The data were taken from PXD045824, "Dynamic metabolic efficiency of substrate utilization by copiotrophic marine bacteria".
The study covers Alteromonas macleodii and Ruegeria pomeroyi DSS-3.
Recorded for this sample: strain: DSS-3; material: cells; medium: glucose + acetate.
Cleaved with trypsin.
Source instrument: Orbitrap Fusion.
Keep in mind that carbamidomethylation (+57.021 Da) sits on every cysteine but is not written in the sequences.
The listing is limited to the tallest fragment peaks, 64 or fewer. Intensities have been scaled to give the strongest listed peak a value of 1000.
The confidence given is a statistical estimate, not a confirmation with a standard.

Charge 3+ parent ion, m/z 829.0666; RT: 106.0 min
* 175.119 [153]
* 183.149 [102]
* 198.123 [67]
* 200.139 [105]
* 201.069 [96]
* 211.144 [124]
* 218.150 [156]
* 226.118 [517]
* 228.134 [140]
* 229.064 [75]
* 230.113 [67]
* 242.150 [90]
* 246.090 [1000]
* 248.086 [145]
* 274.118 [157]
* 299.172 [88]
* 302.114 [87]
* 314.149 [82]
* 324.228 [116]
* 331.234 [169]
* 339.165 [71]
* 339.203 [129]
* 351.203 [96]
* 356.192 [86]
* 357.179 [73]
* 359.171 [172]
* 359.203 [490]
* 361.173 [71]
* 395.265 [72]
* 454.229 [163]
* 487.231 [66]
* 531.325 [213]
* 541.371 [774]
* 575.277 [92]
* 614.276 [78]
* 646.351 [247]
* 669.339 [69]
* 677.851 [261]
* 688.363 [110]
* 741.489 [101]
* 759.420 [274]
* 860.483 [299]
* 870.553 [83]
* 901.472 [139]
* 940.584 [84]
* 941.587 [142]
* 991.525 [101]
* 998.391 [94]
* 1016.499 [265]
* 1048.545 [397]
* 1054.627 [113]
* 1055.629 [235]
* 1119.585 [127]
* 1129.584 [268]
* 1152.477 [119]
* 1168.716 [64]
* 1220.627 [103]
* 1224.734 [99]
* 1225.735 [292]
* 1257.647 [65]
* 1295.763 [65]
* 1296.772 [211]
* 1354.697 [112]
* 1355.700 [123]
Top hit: AGVEEQGPDDPGLTAGMTLDTALAR
Estimated confidence: 0.99
Chemical formula: C103H169N29O40S; Theoretical neutral mass: 2484.1802 Da; Mass error: -0.9 ppm; Protein: Quaternary amine transport ATP-binding protein (SPO1132, Q5LUC2); Location: 291-315; Protein's organism: Ruegeria pomeroyi; Measured neutral mass: 2484.178 Da; Order taken from the database: A1-V3, E5-Q6, G7-G12, T18-L19, T21-A24
Peak assignments:
* 175.119 [153] = y1+
* 183.149 [102] = ?
* 198.123 [67] = ?
* 200.139 [105] = a3+
* 201.069 [96] = ?
* 211.144 [124] = ?
* 218.150 [156] = ?
* 226.118 [517] = ?
* 228.134 [140] = b3+
* 229.064 [75] = ?
* 230.113 [67] = int. TAG
* 242.150 [90] = ?
* 246.090 [1000] = ?
* 248.086 [145] = ?
* 274.118 [157] = ?
* 299.172 [88] = ?
* 302.114 [87] = ?
* 314.149 [82] = ?
* 324.228 [116] = ?
* 331.234 [169] = ?
* 339.165 [71] = b4-H2O+
* 339.203 [129] = ?
* 351.203 [96] = ?
* 356.192 [86] = ?
* 357.179 [73] = b4+
* 359.171 [172] = ?
* 359.203 [490] = ?
* 361.173 [71] = ?
* 395.265 [72] = ?
* 454.229 [163] = ?
* 487.231 [66] = ?
* 531.325 [213] = y5+
* 541.371 [774] = ?
* 575.277 [92] = ?
* 614.276 [78] = b6+
* 646.351 [247] = y6+
* 669.339 [69] = ?
* 677.851 [261] = ?
* 688.363 [110] = ?
* 741.489 [101] = ?
* 759.420 [274] = ?
* 860.483 [299] = y8+
* 870.553 [83] = ?
* 901.472 [139] = ?
* 940.584 [84] = ?
* 941.587 [142] = ?
* 991.525 [101] = y9+
* 998.391 [94] = ?
* 1016.499 [265] = ?
* 1048.545 [397] = y10+
* 1054.627 [113] = ?
* 1055.629 [235] = ?
* 1119.585 [127] = y11+
* 1129.584 [268] = ?
* 1152.477 [119] = b12+
* 1168.716 [64] = ?
* 1220.627 [103] = y12+
* 1224.734 [99] = ?
* 1225.735 [292] = ?
* 1257.647 [65] = ?
* 1295.763 [65] = ?
* 1296.772 [211] = ?
* 1354.697 [112] = ?
* 1355.700 [123] = ?
Likely also present: MNIAGLNAQTVPILAK [z=2] - 218.150: y2+ | 246.090: b2+ | 331.234: y3+ | 487.231: b5+ | 541.371: y5+ | 741.489: y7+ | 940.584: y9+ | 1054.627: y10+ | 1224.734: y12+ | 1295.763: y13+